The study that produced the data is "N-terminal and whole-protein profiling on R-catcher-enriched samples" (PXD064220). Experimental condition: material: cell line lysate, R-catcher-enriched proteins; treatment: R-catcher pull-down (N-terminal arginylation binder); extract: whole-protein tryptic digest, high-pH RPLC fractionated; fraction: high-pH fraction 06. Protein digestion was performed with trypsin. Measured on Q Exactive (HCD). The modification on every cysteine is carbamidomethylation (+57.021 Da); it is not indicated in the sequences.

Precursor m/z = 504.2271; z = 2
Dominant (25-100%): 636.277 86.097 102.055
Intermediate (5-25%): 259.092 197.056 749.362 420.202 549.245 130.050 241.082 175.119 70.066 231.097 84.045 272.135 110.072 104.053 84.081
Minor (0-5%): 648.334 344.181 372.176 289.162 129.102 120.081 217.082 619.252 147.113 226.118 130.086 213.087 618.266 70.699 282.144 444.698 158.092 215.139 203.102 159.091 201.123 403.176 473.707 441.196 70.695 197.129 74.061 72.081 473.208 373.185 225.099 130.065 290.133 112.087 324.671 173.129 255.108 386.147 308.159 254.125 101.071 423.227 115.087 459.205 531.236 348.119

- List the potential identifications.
  (fo)-TEISEMNR
Probability: 0.90

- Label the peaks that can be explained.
  y1 at 175.119, y2 at 289.162, y3 at 420.202, y4 at 549.245, y5 at 636.277, y6 at 749.362, b1 at 130.050, b2 at 259.092, b3 at 372.176, b4 at 459.205, y1-17 at 158.092, y2-17 at 272.135, y3-17 at 403.176, y4-18 at 531.236, y5-18 at 618.266, y5-17 at 619.252, b2-18 at 241.082, b4-18 at 441.196, a1 at 102.055, a2 at 231.097, a3 at 344.181, IS-28 internal at 173.129, IS internal at 201.123, SE internal at 217.082, T immonium at 74.061, E-18 immonium at 84.045, L/I immonium at 86.097, M immonium at 104.053, R-17 immonium at 112.087

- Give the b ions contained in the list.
  b1, b2, b3 and b4.

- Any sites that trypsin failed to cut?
  None present.

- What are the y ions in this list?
  y1, y2, y3, y4, y5 and y6.